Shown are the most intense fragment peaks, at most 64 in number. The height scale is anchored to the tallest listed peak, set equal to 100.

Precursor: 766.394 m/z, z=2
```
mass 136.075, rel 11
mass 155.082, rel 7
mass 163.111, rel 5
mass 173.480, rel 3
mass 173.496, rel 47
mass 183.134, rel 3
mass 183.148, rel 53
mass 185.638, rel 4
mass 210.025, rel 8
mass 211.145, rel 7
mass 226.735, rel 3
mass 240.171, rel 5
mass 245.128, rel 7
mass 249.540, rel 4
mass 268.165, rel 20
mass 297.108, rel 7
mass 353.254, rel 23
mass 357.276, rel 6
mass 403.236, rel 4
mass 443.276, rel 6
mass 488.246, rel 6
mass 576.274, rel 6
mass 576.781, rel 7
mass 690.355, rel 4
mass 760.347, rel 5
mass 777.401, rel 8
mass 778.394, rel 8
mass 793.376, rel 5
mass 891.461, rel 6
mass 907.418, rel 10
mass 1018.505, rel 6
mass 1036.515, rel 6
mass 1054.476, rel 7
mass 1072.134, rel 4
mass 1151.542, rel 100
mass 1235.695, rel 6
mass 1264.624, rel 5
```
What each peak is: nothing assigned
Best candidate: none found
Neutral mass: 1530.773 Da

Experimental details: Biological source: Mus musculus. The digesting enzyme was trypsin. Fragmentation: HCD; instrument: Orbitrap Fusion Lumos.